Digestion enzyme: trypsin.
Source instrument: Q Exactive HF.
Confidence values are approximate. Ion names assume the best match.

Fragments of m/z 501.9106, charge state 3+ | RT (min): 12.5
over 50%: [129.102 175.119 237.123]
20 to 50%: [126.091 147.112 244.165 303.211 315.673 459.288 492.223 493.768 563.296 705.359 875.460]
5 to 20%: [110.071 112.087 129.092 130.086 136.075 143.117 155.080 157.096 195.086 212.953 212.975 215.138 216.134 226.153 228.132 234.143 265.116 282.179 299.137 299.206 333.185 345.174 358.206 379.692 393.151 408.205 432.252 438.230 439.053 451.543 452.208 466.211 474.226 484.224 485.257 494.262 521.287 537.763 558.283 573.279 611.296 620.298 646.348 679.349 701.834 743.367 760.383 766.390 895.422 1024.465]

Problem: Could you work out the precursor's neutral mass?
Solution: 1502.710 Da. Working: subtract the proton mass 1.00728 from the m/z, then multiply by 3.

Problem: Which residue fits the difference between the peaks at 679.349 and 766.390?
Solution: The distance between the peaks is 87.041, which fits the residue mass of serine (S), 87.032.

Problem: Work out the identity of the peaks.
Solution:
  129.10 y1-H2O
  130.09 y1-NH3
  136.08 imm(Y)
  147.11 y1
  216.13 y2-H2O
  234.14 y2
  237.12 a2
  265.12 b2
  345.17 int. SKE
  408.21 y4
  492.22 b9²⁺
  521.29 y5
  611.30 y12-H2O²⁺
  620.30 y12²⁺
  679.35 y7
  701.83 y13²⁺
  766.39 y8
  895.42 y9
  1024.47 y10

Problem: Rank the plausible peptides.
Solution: TYSKEESGTLSSSK
Estimated confidence: confident

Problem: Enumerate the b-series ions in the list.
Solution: b2 and b9.